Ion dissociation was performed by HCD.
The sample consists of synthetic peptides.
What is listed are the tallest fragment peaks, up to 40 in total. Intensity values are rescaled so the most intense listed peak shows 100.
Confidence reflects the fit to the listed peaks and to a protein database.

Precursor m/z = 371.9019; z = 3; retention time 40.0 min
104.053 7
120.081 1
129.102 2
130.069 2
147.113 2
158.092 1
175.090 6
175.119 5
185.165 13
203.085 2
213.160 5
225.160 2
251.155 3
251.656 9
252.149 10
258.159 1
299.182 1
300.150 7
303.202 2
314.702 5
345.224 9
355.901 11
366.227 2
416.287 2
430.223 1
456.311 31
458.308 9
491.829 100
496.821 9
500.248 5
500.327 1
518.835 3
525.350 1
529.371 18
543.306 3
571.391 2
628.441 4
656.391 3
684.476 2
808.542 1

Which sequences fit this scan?
MAARILLGLR - 99%

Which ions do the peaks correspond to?
104.053 is imm(M), 158.092 is y1-17, 175.090 is a2, 175.119 is y1, 203.085 is b2, 299.182 is internal-AAR, 345.224 is y3, 366.227 is precursor-17^3, 430.223 is b4, 456.311 is y8^2, 458.308 is y4, 491.829 is y9^2, 543.306 is b5, 571.391 is y5, 656.391 is b6, 684.476 is y6

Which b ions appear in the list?
b2, b4, b5 and b6.